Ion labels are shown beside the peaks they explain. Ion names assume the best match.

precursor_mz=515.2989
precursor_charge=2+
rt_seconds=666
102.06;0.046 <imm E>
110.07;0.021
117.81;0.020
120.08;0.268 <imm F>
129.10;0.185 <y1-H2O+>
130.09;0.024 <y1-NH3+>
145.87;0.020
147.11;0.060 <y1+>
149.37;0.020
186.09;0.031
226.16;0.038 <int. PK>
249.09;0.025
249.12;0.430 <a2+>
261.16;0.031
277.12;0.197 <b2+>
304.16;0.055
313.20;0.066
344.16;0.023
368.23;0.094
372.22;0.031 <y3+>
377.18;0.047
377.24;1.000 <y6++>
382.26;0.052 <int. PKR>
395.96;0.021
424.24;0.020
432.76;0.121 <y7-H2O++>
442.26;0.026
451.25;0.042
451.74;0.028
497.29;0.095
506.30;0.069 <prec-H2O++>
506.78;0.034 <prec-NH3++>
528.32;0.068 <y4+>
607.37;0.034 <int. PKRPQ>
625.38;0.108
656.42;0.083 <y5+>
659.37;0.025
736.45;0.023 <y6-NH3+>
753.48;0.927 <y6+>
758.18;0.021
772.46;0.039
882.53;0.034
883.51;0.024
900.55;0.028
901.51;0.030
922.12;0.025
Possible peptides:
1. FEPKRPQK	near certain
Modifications: none
Elemental formula: C47H76N14O12
Theoretical neutral mass: 1028.5767 Da
Bond coverage: 5 of 7
Neutral mass: 1028.583 Da
Order not shown by the fragments: F1-E2, P6-Q7

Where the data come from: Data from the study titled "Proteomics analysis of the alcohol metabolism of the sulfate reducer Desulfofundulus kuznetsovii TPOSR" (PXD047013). Sample from Desulfofundulus sp. TPOSR. Conditions of this sample: strain: TPOSR (DSM 110707); genome: GCF_011393055.1; material: cells; treatment: lactate (20 mM) as electron donor; time: mid-exponential phase. The digesting enzyme was trypsin. Which instrument and fragmentation? Orbitrap Exploris 480 and HCD.